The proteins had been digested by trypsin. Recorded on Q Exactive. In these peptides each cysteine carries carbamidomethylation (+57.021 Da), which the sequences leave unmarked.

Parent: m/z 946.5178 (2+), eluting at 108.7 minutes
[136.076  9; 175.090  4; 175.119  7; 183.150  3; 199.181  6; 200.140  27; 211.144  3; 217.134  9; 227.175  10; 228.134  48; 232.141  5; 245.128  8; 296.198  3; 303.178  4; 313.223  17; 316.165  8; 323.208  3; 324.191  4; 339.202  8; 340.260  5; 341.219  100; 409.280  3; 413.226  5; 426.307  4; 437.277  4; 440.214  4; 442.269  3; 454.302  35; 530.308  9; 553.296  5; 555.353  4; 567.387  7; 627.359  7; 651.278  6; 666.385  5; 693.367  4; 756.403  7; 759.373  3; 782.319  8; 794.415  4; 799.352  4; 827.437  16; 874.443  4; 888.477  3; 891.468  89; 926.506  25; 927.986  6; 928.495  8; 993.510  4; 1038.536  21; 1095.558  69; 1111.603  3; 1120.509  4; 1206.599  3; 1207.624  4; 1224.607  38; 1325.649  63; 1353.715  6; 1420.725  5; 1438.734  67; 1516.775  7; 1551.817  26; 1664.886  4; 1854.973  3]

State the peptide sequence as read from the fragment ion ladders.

Given a precursor m/z of 946.5178 and a charge of 2+, the neutral mass equals 1891.021 Da.

The y series goes from the C-terminus, and its starting value is water plus a proton (19.018):
y1 175.119: +156.101 = R
y2 232.141: +57.022 = G
y3 303.178: +71.037 = A
y? 530.308: +227.130 = a gap (could be A + R, or L/I + N, or Q + V, in either order)
y? 693.367: +163.059 = Y
y? 794.415: +101.048 = T
y? 891.468: +97.053 = P
y? 1038.536: +147.068 = F
y? 1095.558: +57.022 = G
y? 1224.607: +129.049 = E
y? 1325.649: +101.042 = T
y? 1438.734: +113.085 = L/I
y? 1551.817: +113.083 = L/I
Intact peptide (MH+) less the final y ion: 340.21 = a gap, left open

b ladder (N-terminus first), start = proton (1.007):
b2 228.134: +227.127 = a gap (could be A + R, or L/I + N, or Q + V, in either order)
b3 341.219: +113.085 = L/I
b4 454.302: +113.083 = L/I
b5 567.387: +113.085 = L/I

Reading, N- to C-terminus: [227.127 Da]LLLTEGFPTY[227.130 Da]AGR (unresolved stretches are given as masses). L is written for L/I.

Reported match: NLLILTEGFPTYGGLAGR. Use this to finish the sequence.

The gap of 227.127 is NL, calculated 227.127.
The gap of 227.130 is GGL, calculated 227.127.
Total: 1891.020 Da calculated, 1891.021 Da from the precursor.

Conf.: confident, 99%
Ion assignments: 136.08 = imm Y, 175.12 = y1, 199.18 = internal-LL-CO, 200.14 = a2, 217.13 = internal-FP-CO, 227.18 = internal-LL, 228.13 = b2, 232.14 = y2, 245.13 = internal-FP, 303.18 = y3, 313.22 = a3, 323.21 = b3-H2O, 324.19 = b3-NH3, 340.26 = internal-LLI, 341.22 = b3, 426.31 = a4, 437.28 = b4-NH3, 454.30 = b4, 530.31 = y6, 567.39 = b5, 693.37 = y7, 794.42 = y8, 874.44 = y9-NH3, 891.47 = y9, 1038.54 = y10, 1095.56 = y11, 1206.60 = y12-H2O, 1224.61 = y12, 1325.65 = y13, 1420.73 = y14-H2O, 1438.73 = y14, 1551.82 = y15